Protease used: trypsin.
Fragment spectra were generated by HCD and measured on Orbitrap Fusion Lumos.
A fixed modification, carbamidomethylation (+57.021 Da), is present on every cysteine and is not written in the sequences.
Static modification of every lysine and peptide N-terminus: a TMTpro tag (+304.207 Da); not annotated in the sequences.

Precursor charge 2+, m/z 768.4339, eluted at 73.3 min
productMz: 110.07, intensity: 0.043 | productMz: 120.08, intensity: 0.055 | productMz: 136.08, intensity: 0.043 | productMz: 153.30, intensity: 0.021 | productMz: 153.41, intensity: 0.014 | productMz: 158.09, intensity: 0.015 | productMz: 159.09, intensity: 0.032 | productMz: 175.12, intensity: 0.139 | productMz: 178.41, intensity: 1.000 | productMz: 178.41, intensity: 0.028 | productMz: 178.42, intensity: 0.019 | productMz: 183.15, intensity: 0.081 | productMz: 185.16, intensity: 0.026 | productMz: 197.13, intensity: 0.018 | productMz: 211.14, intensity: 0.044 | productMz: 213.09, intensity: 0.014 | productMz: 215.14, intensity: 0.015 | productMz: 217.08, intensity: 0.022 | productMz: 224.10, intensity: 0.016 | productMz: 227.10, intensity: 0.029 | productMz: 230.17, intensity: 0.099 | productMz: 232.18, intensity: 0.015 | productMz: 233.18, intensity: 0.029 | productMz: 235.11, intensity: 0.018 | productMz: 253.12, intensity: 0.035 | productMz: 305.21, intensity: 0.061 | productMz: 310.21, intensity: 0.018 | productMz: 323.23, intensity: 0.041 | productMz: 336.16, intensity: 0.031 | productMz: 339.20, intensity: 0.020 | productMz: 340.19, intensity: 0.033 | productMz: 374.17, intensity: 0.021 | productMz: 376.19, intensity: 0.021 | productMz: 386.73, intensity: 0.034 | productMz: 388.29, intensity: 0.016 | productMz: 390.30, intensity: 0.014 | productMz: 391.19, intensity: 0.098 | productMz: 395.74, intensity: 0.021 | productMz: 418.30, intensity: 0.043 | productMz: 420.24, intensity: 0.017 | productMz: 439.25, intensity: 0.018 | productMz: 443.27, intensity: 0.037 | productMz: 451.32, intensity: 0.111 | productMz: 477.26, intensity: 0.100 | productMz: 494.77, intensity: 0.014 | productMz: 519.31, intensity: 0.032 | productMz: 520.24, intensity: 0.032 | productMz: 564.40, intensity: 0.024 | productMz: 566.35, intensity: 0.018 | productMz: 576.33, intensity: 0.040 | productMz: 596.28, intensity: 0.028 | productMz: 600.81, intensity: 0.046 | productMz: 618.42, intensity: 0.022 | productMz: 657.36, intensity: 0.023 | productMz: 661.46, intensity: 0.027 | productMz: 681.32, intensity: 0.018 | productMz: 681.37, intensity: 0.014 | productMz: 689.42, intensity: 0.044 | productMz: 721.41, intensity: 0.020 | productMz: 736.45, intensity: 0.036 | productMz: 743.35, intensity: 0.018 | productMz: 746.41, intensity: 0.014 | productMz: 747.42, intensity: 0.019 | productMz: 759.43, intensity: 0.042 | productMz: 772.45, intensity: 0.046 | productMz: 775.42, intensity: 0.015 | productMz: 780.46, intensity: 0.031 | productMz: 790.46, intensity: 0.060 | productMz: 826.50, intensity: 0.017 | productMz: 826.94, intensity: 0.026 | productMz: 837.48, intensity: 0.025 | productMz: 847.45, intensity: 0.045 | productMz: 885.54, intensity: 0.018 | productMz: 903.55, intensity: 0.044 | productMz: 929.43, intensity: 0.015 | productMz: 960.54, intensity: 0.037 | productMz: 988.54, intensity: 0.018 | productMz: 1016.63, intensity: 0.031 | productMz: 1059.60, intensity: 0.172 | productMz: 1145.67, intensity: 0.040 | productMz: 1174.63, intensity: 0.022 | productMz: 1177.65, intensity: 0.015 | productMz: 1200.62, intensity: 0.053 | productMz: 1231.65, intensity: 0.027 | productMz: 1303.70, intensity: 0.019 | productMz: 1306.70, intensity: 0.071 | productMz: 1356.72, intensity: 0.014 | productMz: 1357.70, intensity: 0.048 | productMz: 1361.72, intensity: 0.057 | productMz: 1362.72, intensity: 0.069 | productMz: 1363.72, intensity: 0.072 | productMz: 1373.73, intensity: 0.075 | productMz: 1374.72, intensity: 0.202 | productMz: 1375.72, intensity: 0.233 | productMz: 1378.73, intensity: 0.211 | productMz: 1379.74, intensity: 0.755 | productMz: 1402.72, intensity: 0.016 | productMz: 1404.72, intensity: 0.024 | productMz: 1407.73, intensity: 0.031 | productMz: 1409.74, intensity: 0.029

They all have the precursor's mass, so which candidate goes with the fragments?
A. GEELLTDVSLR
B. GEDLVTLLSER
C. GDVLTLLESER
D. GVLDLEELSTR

C (GDVLTLLESER).

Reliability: almost certain
Fragment matches:
ion	m/z
y1-NH3	158.09
y1	175.12
intact tag	305.21
y3-NH3	374.17
y3	391.19
b2	477.26
y4	520.24
b3	576.33
b4	689.42
y6	746.41
p-H2O 2+	759.43
b5-H2O	772.45
b5	790.46
y7	847.45
b6-H2O	885.54
b6	903.55
y8	960.54
b7	1016.63
y9	1059.60
b8	1145.67
y10	1174.63